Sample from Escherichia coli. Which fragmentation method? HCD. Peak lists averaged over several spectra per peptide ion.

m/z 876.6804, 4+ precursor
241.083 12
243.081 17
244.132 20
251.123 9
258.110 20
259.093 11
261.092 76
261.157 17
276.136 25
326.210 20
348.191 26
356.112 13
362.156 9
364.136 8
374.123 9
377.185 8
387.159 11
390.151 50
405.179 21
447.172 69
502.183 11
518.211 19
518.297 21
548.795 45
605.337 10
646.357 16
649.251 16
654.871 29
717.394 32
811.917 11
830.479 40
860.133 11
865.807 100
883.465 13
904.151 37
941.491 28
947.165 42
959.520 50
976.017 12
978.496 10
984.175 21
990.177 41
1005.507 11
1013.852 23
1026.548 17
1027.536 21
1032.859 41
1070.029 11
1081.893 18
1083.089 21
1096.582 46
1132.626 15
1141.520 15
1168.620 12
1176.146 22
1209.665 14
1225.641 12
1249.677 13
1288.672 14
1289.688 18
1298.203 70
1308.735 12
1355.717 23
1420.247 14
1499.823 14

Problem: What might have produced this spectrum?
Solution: EMFGAEEDPFSVLTERELDVLHELAQGLSNK 0.99

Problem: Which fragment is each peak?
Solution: 865.807 [y23+++], 261.092 [b2+], 1298.203 [y23++], 447.172 [b4-H2O+], 390.151 [b3-H2O+], 959.520 [y9+], 1096.582 [y10+], 548.795 [y10++], 947.165 [y25+++], 1032.859 [y28+++], 990.177 [y26+++], 830.479 [y8+], 904.151 [y24+++], 717.394 [y7+], 654.871 [y12++], 348.191 [y3+], 276.136 [int FGA], 1355.717 [y24++], 1013.852 [y27+++], 1176.146 [y21++], 405.179 [int FGAE], 1083.089 [y19++], 518.297 [y5+], 258.110 [int GAE], 244.132 [y2-NH3+], 518.211 [b5-H2O+], 1289.688 [y23-NH3++], 1026.548 [y18++], 261.157 [y2+], 243.081 [b2-H2O+], 646.357 [y6+], 1132.626 [y20++], 1209.665 [y11+], 1420.247 [y25++], 356.112 [int EED-H2O], 1249.677 [y22++], 1308.735 [y12+], 976.017 [y17++], 241.083 [int EE-H2O], 259.093 [int EE], 387.159 [int GAEE], 605.337 [y11++], 374.123 [int EED]

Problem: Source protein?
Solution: Nitrate/nitrite response regulator protein NarP (narP, P31802), residues 142 to 172.

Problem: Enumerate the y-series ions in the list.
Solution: y2, y3, y5, y6, y7, y8, y9, y10, y11, y12, y17, y18, y19, y20, y21, y22, y23, y24, y25, y26, y27 and y28.